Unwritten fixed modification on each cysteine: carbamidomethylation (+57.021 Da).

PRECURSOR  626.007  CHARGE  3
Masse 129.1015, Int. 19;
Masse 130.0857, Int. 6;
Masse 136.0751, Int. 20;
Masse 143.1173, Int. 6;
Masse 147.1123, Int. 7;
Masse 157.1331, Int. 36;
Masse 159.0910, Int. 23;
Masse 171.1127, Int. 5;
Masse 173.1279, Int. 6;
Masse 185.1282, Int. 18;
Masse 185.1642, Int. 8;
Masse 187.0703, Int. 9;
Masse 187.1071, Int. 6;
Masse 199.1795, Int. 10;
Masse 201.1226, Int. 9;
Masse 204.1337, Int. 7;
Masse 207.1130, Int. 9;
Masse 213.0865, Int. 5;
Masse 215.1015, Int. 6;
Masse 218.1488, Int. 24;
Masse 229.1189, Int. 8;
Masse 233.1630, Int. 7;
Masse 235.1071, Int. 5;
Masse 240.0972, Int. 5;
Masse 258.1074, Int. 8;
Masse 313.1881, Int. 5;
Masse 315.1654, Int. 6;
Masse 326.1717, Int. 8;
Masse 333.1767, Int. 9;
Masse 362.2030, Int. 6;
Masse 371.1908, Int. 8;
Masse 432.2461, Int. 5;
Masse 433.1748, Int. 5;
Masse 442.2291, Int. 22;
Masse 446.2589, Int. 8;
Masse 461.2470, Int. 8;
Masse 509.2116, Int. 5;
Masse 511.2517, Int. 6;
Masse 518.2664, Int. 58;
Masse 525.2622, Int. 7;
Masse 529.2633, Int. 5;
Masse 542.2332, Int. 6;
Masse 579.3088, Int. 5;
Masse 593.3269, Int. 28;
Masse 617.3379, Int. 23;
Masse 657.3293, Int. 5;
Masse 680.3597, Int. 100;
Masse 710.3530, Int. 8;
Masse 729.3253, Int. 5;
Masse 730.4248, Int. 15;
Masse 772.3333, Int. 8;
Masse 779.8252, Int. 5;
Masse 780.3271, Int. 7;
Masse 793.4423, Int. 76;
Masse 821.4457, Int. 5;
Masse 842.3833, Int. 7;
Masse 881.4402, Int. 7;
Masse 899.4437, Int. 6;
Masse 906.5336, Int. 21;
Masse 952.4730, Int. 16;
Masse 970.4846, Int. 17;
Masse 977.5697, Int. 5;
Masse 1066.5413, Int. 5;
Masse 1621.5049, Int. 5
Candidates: {"AIQELGTGEALISFLDAK": "secure"}
Modified residues: none; Molecular formula: C84H138N20O28; Calculated mass: 1874.9989 Da; Intensity explained: 62%; Bond coverage: 12 of 17; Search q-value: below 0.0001; Taxon: Escherichia coli; Residues whose order the peaks leave open: A1-I2, L5-E9
Interpreted peaks: 147.11 = y(1); 218.15 = y(2); 333.18 = y(3); 446.26 = y(4); 593.33 = y(5); 680.36 = y(6); 793.44 = y(7); 906.53 = y(8); 977.57 = y(9); 185.13 = b(2); 313.19 = b(3); 442.23 = b(4); 899.44 = b(9); 970.48 = b(10); 129.10 = y(1)-H2O; 130.09 = y(1)-NH3; 201.12 = y(2)-NH3; 315.17 = y(3)-H2O; 881.44 = b(9)-H2O; 952.47 = b(10)-H2O; 1066.54 = b(11)-NH3; 157.13 = a(2); 143.12 = int(LG-CO); 171.11 = int(LG); 187.07 = int(GE); 207.11 = int(SF-CO); 229.12 = int(LD); 235.11 = int(SF); 240.10 = int(QE-H2O); 258.11 = int(QE); 371.19 = int(IQE)

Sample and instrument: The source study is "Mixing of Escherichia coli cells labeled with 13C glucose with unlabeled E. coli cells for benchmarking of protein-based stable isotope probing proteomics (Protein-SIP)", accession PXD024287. This sample is of Escherichia coli origin. Sample conditions: strain: K-12; material: cell pellet; medium: M9 minimal medium with glucose. Proteins were subjected to digestion with trypsin. Which instrument and fragmentation? Q Exactive Plus and HCD.